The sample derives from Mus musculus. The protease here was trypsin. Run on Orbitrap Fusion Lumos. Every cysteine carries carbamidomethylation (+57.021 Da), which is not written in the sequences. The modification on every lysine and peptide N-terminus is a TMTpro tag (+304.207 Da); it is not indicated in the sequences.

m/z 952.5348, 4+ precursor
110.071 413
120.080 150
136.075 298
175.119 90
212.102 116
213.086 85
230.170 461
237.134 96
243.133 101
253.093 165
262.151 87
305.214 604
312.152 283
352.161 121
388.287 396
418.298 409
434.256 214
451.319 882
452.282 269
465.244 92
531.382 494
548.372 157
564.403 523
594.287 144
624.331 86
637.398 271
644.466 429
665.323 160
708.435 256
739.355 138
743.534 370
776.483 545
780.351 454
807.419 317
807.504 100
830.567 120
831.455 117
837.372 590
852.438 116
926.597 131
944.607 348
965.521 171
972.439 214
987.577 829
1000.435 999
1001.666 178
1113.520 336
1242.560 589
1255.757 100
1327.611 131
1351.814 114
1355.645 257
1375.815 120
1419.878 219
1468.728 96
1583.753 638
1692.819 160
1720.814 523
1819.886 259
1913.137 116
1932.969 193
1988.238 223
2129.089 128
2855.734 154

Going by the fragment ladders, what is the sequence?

Precursor at m/z 952.5348 and 4+, hence neutral mass 3806.110 Da.

y series, C-terminal end first, starting from the mass of water plus a proton (19.018):
y1 451.319: +432.301 = K(+304.21)
y2 564.403: +113.084 = L/I
y4 776.483: +212.080 = a gap (could be D + P, in either order)
y6 987.577: +211.094 = a gap (could be N + P, in either order)
y7 1419.878: +432.301 = K(+304.21)
y? 1988.238: +568.360 = an unread stretch
Beyond the last y ion, up to the whole peptide (MH+): 1818.88 = an unread stretch

Reading from the N-terminal end, the b series starts at a proton (1.007):
b1 434.256: +433.249 = E with the terminal +304.21
b2 594.287: +160.031 = C(+57.02)
b3 665.323: +71.036 = A
b4 780.351: +115.028 = maybe D
b5 837.372: +57.021 = G
b6 1000.435: +163.063 = Y
b7 1113.520: +113.085 = L/I
b8 1242.560: +129.040 = E
b9 1355.645: +113.085 = L/I
b10 1468.728: +113.083 = L/I
b11 1583.753: +115.025 = D
b12 1720.814: +137.061 = H
b13 1819.886: +99.072 = V
b14 1932.969: +113.083 = L/I

Given the precursor mass, the b ion at 1932.969 and the y ion at 1419.878 break bonds that are 455.28 apart: an unread stretch

Reading, N- to C-terminus: ECA{115.028}GYLELLDHVL{455.28}K{211.094}{212.080}LK (unresolved stretches are given as masses). Leu and Ile weigh the same, so both are written L.

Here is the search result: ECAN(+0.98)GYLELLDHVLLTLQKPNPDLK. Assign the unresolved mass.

- N(+0.98): calculated 115.027, observed 115.028
- LTLQ: calculated 455.274, observed 455.28
- PN: calculated 211.096, observed 211.094
- PD: calculated 212.080, observed 212.080
Its calculated mass is 3806.111 Da, and the precursor gives 3806.110.

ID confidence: 0.99
Peak annotations: immonium H = 110.071, immonium Y = 136.075, internal PN = 212.102, internal PD = 213.086, internal HV = 237.134, internal LE = 243.133, internal DH = 253.093, tag ion = 305.214, internal DHV = 352.161, b1+ = 434.256, y1+ = 451.319, internal LDHV = 465.244, y2+ = 564.403, b2+ = 594.287, b3+ = 665.323, y4+ = 776.483, b4+ = 780.351, b5+ = 837.372, a6+ = 972.439, y6+ = 987.577, b6+ = 1000.435, b7+ = 1113.520, b8+ = 1242.560, b9+ = 1355.645, y7+ = 1419.878, b10+ = 1468.728, b11+ = 1583.753, a12+ = 1692.819, b12+ = 1720.814, b13+ = 1819.886, b14+ = 1932.969, y12+ = 1988.238, b16-H2O+ = 2129.089